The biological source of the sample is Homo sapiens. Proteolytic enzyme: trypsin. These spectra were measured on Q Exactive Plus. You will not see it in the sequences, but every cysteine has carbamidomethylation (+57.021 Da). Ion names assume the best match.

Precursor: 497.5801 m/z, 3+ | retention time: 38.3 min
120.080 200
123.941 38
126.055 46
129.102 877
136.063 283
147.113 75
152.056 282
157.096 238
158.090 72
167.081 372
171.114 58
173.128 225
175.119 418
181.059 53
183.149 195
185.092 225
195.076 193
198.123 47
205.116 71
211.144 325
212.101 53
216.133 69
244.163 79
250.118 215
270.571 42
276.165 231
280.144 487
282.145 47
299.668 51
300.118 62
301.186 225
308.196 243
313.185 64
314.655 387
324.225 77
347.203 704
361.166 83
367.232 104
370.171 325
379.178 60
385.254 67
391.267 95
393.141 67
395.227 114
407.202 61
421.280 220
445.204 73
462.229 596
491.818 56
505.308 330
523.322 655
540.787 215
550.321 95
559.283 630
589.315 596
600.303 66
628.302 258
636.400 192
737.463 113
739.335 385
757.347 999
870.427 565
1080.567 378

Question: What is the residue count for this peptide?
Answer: It has 13 residues.

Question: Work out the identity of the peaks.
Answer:
* 757.35 = y7-H3PO4
* 347.20 = y3
* 523.32 = b5
* 559.28 = y5
* 462.23 = y4
* 589.32 = y11-H3PO4(2+)
* 870.43 = y8-H3PO4
* 280.14 = y5(2+)
* 175.12 = y1
* 314.66 = y6-H3PO4(2+)
* 1080.57 = y10-H3PO4
* 167.08 = int(SP-H2O)
* 505.31 = b5-H2O
* 211.14 = int(PL)
* 628.30 = y6-H3PO4
* 308.20 = int(PPL)
* 157.10 = b3(2+)
* 276.17 = y2
* 185.09 = int(SP)
* 421.28 = int(PPLL)
* 540.79 = y10-H3PO4(2+)
* 183.15 = int(PL-CO)
* 636.40 = b6
* 395.23 = int(SPPL)
* 550.32 = int(PPLLE)
* 324.23 = int(PLL)
* 445.20 = y4-NH3
* 158.09 = y1-NH3
* 216.13 = b2
* 313.19 = b3
* 379.18 = y7-H3PO4(2+)
* 282.15 = int(SPP)
* 198.12 = b2-H2O

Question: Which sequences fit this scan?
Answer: KSPPLLES(ph)PDATR (confidence 0.99)

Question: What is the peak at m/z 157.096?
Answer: m/z 157.096 represents b3(2+), namely the first 3 residues (KSP), charge 2+.

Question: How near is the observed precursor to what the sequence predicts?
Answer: The deviation from the calculated m/z of 497.5799 is +0.5 ppm.

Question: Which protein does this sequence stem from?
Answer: Sorting nexin-17 (SNX17, Q15036), residues 414 to 426.

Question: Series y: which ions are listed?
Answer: y1, y2, y3, y4 and y5.